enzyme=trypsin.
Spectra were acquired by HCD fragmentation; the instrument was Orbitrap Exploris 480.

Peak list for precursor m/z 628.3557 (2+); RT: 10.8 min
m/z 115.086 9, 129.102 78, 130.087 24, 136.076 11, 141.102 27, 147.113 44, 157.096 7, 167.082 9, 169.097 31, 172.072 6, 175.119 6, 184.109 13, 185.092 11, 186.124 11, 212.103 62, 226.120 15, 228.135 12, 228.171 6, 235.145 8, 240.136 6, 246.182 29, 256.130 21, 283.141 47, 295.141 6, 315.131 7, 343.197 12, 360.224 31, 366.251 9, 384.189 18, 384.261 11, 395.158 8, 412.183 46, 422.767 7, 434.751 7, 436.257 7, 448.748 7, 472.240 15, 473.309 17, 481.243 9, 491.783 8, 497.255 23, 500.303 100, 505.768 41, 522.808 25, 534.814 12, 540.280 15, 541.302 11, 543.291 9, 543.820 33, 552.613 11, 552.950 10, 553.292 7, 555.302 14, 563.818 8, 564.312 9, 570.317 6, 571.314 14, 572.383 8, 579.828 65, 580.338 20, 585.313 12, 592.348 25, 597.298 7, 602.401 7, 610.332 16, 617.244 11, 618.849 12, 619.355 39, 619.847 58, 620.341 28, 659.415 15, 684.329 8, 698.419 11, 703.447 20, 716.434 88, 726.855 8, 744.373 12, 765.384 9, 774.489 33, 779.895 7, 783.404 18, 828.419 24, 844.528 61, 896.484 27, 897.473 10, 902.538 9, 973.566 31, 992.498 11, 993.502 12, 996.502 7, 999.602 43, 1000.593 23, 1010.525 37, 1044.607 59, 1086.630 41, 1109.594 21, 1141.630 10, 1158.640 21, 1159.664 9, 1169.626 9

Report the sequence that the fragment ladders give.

For the precursor at m/z 628.3557 in charge state 2+, the neutral mass is 1254.697 Da.

y ladder from the C-terminus, baseline water + proton = 19.018:
y1 147.113: +128.095 = K
y2 246.182: +99.069 = V
y3 360.224: +114.042 = N
y4 473.309: +113.085 = L/I
y5 572.383: +99.074 = V
y6 659.415: +87.032 = S
y7 716.434: +57.019 = G
y8 844.528: +128.094 = K
y9 973.566: +129.038 = E
y10 1044.607: +71.041 = A
y11 1158.640: +114.033 = N
Whole peptide (MH+) minus the last y ion: 97.06 = P

The b series goes from the N-terminus, and its starting value is a proton (1.007):
b2 212.103: +211.096 = a gap consistent with N + P
b3 283.141: +71.038 = A
b4 412.183: +129.042 = E
b5 540.280: +128.097 = K
b6 597.298: +57.018 = G
b7 684.329: +87.031 = S
b8 783.404: +99.075 = V
b9 896.484: +113.080 = L/I
b10 1010.525: +114.041 = N
b11 1109.594: +99.069 = V
End of the b ladder to MH+ - H2O: 128.10 = K

Match = PNAEKGSVINVK, mass (calc.) = 1254.693 Da. The ladders do not distinguish L from I.

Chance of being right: 0.99
Fragment annotation: y1-H2O+ (129.102), y1-NH3+ (130.087), y1+ (147.113), a2+ (184.109), int(KG) (186.124), b2+ (212.103), int(IN) (228.135), y2-H2O+ (228.171), y2+ (246.182), b3+ (283.141), int(NAE) (315.131), y3-NH3+ (343.197), y3+ (360.224), a4+ (384.189), b4-NH3+ (395.158), b4+ (412.183), y8++ (422.767), b9++ (448.748), y4+ (473.309), b10-NH3++ (497.255), b10++ (505.768), y10++ (522.808), b5+ (540.280), b11++ (555.302), y11-NH3++ (571.314), y5+ (572.383), y11++ (579.828), b6+ (597.298), parent-H2O++ (619.355), parent-NH3++ (619.847), y6+ (659.415), b7+ (684.329), y7-H2O+ (698.419), y7+ (716.434), b8-H2O+ (765.384), b8+ (783.404), y8+ (844.528), b9+ (896.484), y9+ (973.566), b10-NH3+ (993.502), b10+ (1010.525), y10+ (1044.607), b11+ (1109.594), y11-NH3+ (1141.630), y11+ (1158.640)